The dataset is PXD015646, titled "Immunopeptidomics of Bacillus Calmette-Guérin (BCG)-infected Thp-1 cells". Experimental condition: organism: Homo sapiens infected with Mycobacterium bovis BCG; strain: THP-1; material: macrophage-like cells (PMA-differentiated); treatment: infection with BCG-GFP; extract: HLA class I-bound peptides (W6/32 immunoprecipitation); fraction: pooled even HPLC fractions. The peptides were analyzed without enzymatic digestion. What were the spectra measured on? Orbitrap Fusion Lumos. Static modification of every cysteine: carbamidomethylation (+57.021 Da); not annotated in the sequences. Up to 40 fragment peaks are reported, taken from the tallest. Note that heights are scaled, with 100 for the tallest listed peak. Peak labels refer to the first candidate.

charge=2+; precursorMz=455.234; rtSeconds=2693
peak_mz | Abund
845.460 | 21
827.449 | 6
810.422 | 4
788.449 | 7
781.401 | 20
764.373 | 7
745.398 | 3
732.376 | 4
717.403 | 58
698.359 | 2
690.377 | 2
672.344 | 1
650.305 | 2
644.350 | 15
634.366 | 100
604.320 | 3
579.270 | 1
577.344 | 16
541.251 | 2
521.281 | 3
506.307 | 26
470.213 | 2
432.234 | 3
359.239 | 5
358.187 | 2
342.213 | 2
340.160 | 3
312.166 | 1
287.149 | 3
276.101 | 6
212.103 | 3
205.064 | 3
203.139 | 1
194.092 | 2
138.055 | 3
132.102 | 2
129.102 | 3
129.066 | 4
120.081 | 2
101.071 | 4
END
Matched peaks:
101.071 → a2
120.081 → imm F
129.066 → b2
132.102 → y1
203.139 → y2
205.064 → internal M[+15.9949]G
212.103 → b3-CH4SO
276.101 → b3
340.160 → b5-CH4SO
342.213 → y3-NH3
359.239 → y3
432.234 → internal GAFR
506.307 → y4
577.344 → y5
634.366 → y6
717.403 → y7-CH4SO
764.373 → y7-NH3
781.401 → y7
ID: GAM[+15.9949]GAFRAL, probability 99%
Mods: oxidation on M3 | Monoisotopic mass: 908.4538 Da | Explained intensity: 74% | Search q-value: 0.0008 | Protein: Tumor necrosis factor receptor superfamily member 18 (TNFRSF18, Q9Y5U5) | Order taken from the database: G1-A2